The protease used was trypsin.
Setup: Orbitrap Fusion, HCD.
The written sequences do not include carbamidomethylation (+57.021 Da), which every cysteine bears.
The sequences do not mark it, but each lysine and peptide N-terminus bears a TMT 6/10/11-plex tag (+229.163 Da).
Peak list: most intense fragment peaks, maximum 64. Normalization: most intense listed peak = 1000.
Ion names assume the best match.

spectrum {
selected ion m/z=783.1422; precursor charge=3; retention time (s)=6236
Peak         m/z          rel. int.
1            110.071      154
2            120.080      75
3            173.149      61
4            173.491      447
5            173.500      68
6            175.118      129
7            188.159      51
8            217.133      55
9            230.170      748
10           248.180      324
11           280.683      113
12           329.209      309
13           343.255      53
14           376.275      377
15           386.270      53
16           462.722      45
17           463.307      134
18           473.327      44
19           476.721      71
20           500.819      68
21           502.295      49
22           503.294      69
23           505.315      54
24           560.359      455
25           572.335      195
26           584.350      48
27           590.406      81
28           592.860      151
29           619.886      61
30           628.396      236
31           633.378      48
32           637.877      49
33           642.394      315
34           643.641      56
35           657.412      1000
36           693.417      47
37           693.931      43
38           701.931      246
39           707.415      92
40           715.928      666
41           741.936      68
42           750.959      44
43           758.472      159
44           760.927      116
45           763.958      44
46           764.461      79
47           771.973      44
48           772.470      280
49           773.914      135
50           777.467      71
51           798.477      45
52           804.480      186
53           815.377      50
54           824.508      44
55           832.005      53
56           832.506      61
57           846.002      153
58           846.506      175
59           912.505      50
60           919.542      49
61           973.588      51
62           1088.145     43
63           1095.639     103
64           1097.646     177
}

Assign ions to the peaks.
[(376.275, "y1+"), (463.307, "y2+"), (560.359, "y3+"), (280.683, "y3++"), (657.412, "y4+"), (329.209, "y4++"), (804.480, "y5+"), (386.270, "b1+"), (572.335, "b3+"), (500.819, "b5++"), (592.860, "b7++"), (642.394, "b8++"), (715.928, "b9++"), (772.470, "b10++"), (846.002, "b11++"), (584.350, "b7-NH3++"), (707.415, "b9-NH3++"), (763.958, "b10-NH3++"), (777.467, "parent-NH3+++"), (120.080, "imm. F"), (230.170, "tag ion"), (764.461, "b10-NH3++ M+1"), (846.506, "b11++ M+1")]

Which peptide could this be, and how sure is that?
RADAKPSVFIFPPSK (near certain)